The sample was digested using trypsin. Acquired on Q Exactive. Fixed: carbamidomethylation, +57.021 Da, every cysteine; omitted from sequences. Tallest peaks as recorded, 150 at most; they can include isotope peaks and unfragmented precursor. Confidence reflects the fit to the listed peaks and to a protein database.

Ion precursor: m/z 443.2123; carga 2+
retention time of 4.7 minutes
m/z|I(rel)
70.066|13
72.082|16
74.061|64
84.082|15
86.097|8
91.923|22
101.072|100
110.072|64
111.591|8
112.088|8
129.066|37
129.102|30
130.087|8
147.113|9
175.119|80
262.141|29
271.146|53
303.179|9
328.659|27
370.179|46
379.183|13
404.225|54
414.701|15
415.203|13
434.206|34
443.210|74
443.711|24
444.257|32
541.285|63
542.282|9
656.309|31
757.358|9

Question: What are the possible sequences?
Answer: GATDHTQR
Posterior probability: 0.99

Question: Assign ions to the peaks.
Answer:
101.072 a2+
175.119 y1+
443.210 prec++
74.061 imm(T)
110.072 imm(H)
541.285 y4+
404.225 y3+
271.146 y4++
370.179 y6-H2O++
129.066 b2+
434.206 prec-H2O++
656.309 y5+
262.141 y4-H2O++
328.659 y5++
443.711 prec++ iso1
414.701 y7++
415.203 y7++ iso1
379.183 y6++
757.358 y6+
303.179 y2+
112.088 imm(R-NH3)

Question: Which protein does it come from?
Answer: Cytoplasmic dynein 1 heavy chain 1 (Dync1h1, Q9JHU4), residues 3846 to 3853.

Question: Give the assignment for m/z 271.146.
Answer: The signal at m/z 271.146 corresponds to y4++, namely the last 4 residues (HTQR), charge 2+.

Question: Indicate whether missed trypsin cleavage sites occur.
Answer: No.